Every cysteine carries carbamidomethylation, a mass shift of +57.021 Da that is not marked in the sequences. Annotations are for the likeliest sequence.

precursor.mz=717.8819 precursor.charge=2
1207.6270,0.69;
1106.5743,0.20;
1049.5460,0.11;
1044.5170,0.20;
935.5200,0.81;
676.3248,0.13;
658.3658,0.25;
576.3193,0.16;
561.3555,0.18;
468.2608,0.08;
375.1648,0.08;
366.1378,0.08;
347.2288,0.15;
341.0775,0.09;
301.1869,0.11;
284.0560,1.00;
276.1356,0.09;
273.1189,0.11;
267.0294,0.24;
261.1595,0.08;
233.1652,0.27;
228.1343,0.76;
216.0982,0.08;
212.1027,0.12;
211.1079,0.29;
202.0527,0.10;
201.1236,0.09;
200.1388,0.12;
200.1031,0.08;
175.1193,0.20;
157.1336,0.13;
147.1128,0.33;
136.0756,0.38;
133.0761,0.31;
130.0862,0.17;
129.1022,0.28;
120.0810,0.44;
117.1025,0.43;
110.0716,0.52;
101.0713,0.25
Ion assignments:
m/z 147.1128: y1 +K
m/z 347.2288: y3 +SI
m/z 561.3555: y5 +TL
m/z 935.5200: y8 +PNY
m/z 468.2608: y8++
m/z 1049.5460: y9 +N
m/z 1106.5743: y10 +G
m/z 1207.6270: y11 +T
m/z 228.1343: b2 +VQ
m/z 129.1022: y1-H2O
m/z 130.0862: y1-NH3
m/z 211.1079: b2-NH3
m/z 200.1388: a2
m/z 301.1869: a3
m/z 201.1236: int LS
m/z 212.1027: int NP
m/z 273.1189: int TGN
m/z 375.1648: int PNY
m/z 676.3248: int PNYTLS
m/z 101.0713: Imm-Q
m/z 136.0756: Imm-Y
Candidates:
#1 VQTGNPNYTLSIK [99%]
Modified residues: none
Formula: C63H103N17O21
Calculated monoisotopic mass: 1433.7514 Da
Error: -1.5 ppm
Matched intensity: 53%
Cleavages seen: 7 of 12
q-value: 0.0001
From protein: AP complex subunit beta (ap1b1, A0A8M2BCE3)
Protein's organism: Danio rerio
Precursor neutral mass: 1433.749 Da
Residues the ladder does not order: V1-Q2, P6-Y8, T9-L10, S11-I12

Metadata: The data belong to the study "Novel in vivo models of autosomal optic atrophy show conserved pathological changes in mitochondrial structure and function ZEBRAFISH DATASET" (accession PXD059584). organism=Danio rerio. Recorded for this sample: material: larval heads. Peptides were produced with trypsin as the protease. Data acquired on Q Exactive. These are deconvoluted peaks, so an ion of higher charge, the precursor included, can appear at its 1+ m/z.